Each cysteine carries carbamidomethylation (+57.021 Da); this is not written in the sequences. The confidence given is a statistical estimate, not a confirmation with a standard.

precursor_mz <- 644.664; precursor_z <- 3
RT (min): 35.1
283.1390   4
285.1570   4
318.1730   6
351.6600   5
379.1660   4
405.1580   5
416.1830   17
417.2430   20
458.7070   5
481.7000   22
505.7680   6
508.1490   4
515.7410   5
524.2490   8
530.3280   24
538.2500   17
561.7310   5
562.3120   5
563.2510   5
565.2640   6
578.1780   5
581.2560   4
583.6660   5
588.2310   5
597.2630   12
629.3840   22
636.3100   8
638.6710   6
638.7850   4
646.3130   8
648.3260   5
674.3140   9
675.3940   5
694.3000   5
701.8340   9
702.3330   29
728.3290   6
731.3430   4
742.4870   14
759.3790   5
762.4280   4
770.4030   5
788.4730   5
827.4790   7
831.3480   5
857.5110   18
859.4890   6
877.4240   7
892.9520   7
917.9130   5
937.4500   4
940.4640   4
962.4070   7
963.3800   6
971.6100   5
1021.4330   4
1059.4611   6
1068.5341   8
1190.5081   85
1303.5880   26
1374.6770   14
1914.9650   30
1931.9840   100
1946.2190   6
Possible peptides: {"MYNRHEMLDIVIVNGK": "99%"}
PTMs: none
Monoisotopic mass: 1930.9757 Da
Matched intensity: 54%
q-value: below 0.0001
Source protein: succinate dehydrogenase (SAMN05444388_109143, A0A1M5S6G5)
Position in protein: 185-200
Organism: Flavobacterium johnsoniae
Neutral mass: 1930.970 Da
What each peak is: 1931.9840 (precursor+), 1190.5081 (b9+), 1303.5880 (b10+), 530.3280 (y5+), 481.7000 (b7++), 417.2430 (y4+), 857.5110 (y8+), 538.2500 (b8++), 416.1830 (b6++), 742.4870 (y7+), 701.8340 (b11++), 962.4070 (b7+), 565.2640 (b4+), 638.6710 (precursor-H2O+++), 318.1730 (y3+), 831.3480 (b6+), 351.6600 (b5++), 762.4280 (y13++)

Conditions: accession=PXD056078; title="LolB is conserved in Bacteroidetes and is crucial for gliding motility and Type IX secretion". Sampled organism(s): Flavobacterium johnsoniae. Proteolytic enzyme: trypsin. Run on timsTOF Pro.